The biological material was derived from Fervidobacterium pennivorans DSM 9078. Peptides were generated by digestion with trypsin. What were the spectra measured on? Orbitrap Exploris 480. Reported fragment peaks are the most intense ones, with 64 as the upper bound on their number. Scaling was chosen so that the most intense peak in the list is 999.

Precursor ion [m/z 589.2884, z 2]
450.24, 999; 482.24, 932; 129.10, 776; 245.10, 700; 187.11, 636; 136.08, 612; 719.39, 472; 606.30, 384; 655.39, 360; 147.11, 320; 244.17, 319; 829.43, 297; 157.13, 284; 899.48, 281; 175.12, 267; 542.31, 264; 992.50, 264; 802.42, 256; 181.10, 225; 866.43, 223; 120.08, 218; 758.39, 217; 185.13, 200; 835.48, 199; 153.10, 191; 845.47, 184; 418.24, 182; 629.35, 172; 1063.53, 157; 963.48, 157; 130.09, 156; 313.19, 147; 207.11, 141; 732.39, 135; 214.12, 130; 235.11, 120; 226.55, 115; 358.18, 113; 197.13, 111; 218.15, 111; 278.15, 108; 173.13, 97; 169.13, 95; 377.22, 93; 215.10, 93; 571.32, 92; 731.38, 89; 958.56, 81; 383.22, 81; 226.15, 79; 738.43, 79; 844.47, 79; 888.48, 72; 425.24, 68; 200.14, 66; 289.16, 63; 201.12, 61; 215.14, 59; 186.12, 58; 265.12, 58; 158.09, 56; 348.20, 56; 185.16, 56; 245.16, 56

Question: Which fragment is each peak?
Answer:
y1+ +R: 175.12
y2+ +N: 289.16
y5+ +GM[Oxidation]I: 606.30
y6+ +I: 719.39
y7+ +M[Oxidation]: 866.43
y8+ +P: 963.48
y8++: 482.24
b2+ +DV: 215.10
y1-NH3+: 158.09
y5-CH4SO+: 542.31
y6-CH4SO+: 655.39
y7-CH4SO+: 802.42
y8-CH4SO+: 899.48
y8-CH4SO++: 450.24
a2+: 187.11
int(PM[Oxidation]I): 358.18

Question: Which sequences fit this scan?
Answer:
* DVPM[Oxidation]IGM[Oxidation]INR (near certain)

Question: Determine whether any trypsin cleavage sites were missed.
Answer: There are none.

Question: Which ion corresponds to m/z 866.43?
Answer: Assignment for m/z 866.43: y7+, i.e. the last 7 residues (MIGMINR), charge 1+.

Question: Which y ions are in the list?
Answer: y1, y2, y5, y6, y7 and y8.